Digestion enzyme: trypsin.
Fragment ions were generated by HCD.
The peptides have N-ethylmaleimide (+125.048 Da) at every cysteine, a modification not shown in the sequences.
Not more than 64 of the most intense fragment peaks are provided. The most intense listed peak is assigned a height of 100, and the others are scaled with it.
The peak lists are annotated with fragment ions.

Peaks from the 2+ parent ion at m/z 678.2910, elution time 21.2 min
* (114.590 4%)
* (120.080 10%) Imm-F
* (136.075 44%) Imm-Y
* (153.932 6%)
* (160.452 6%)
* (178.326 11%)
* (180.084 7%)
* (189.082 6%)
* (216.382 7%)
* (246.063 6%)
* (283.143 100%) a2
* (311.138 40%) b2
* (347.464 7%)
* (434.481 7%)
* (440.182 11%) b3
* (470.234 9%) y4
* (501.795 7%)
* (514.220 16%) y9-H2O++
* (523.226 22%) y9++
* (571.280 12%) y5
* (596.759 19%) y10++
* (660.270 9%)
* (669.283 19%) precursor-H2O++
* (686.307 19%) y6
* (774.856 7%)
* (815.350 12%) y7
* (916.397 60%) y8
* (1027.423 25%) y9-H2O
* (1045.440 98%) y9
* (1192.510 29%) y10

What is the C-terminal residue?
Lysine, symbol K.

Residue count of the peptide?
Residue count: 11.

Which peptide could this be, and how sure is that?
* YFETEDTHGEK [0.99]